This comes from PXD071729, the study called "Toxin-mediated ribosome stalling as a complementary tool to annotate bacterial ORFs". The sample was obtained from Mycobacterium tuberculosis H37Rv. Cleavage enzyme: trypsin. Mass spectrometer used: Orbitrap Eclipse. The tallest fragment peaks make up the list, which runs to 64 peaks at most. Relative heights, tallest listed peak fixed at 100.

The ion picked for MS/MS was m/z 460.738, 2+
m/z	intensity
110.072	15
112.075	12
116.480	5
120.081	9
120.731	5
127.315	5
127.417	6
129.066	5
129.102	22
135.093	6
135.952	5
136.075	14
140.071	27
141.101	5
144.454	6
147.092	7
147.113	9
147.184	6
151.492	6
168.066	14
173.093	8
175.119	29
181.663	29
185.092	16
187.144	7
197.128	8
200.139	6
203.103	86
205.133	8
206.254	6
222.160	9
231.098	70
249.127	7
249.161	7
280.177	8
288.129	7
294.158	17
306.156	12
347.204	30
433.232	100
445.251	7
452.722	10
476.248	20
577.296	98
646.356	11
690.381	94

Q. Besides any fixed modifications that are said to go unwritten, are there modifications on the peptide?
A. No, nothing to report.

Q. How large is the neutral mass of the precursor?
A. M = (m/z − 1.00728) × 2 = 919.461 Da.

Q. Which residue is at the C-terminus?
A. That is arginine (R).

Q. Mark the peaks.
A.
mz,ion
175.119,y(1)
347.204,y(3)
476.248,y(4)
577.296,y(5)
690.381,y(6)
231.098,b(2)
203.103,a(2)
173.093,internal AT

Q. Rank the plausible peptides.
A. TEITEATR
Estimated confidence: 99%
Could also be: nothing close

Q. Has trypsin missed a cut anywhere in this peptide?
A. There are none.

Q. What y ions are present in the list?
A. y1, y3, y4, y5 and y6.